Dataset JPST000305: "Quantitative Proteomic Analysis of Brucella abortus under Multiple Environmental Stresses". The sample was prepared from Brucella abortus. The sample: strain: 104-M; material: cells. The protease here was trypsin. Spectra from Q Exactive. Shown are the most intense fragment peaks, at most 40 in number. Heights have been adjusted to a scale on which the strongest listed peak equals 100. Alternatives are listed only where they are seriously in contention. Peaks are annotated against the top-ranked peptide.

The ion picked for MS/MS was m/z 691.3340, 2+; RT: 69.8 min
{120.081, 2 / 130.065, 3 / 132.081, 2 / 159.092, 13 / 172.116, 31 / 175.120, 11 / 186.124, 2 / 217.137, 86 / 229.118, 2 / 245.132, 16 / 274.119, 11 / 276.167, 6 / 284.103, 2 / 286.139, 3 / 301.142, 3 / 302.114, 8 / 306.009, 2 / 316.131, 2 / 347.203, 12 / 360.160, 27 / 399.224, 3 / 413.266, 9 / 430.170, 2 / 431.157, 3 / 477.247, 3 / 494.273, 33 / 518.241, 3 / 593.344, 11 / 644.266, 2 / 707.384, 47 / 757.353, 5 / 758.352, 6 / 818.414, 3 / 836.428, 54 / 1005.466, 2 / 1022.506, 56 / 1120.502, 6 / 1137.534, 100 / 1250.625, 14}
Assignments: {"120.08": "imm F", "159.09": "imm W", "175.12": "y1", "217.14": "a2", "229.12": "internal LD", "245.13": "b2", "274.12": "internal DW-CO", "276.17": "y2", "302.11": "internal DW", "316.13": "internal WE", "347.20": "y3", "360.16": "b3", "430.17": "internal WEN", "431.16": "internal DWE", "477.25": "y4-NH3", "494.27": "y4", "593.34": "y5", "707.38": "y6", "818.41": "y7-H2O", "836.43": "y7", "1022.51": "y8", "1120.50": "y9-NH3", "1137.53": "y9", "1250.63": "y10"}
Peptide call: MLDWENVFATR
Certainty: very high, 99%
Modifications: none
Monoisotopic mass: 1380.6496 Da
Cleavages seen: 10 of 10
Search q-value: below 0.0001
Taxon: Brucella abortus
Order not fixed by the main ion series: none